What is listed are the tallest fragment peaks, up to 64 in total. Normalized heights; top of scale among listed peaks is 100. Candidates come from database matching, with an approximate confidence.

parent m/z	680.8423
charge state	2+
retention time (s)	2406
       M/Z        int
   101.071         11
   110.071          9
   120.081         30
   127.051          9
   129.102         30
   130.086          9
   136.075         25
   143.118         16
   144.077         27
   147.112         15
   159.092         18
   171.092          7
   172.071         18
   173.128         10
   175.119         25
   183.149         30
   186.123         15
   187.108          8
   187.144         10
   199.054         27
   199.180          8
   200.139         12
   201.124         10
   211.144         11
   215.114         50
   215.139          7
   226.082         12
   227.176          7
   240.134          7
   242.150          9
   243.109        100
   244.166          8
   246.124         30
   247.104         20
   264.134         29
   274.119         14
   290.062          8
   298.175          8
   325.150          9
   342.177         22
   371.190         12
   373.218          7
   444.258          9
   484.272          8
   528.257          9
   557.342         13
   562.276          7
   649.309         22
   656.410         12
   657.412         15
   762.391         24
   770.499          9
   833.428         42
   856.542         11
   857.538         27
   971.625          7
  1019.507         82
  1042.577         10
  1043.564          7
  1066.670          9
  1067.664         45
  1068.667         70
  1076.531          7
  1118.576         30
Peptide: [Carbamidomethyl]-NAVWALSNLC[Carbamidomethyl]R (fairly high)
Chemical formula: C58H93N19O17S | Backbone bonds with an ion: 8 of 10 | Order not shown by the fragments: N8-C10
Peaks accounted for:
mz,ion
175.12,y1
562.28,y4
649.31,y5
762.39,y6
833.43,y7
1019.51,y8
1118.58,y9
172.07,b1
243.11,b2
342.18,b3
528.26,b4
226.08,b2-NH3
325.15,b3-NH3
144.08,a1
215.11,a2
173.13,int(LS-CO)
201.12,int(LS)
274.12,int(LC[Carbamidomethyl])
159.09,imm W

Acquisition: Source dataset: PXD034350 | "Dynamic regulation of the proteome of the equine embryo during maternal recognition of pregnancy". Biological source: Equus caballus. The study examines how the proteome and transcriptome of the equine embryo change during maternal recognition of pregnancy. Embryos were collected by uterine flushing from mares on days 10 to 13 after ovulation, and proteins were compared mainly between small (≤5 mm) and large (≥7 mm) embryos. Embryo samples concentrated on 10K Amicon filters, short SDS-PAGE, in-gel reduction, alkylation, LysC and trypsin digestion; nano-LC on a 50 cm C18 EasySpray column coupled to a Q Exactive HF-X, data-dependent acquisition, MaxQuant analysis. Recorded for this sample: material: embryo (conceptus). The proteins were cleaved with trypsin. The peptide ions were fragmented by HCD.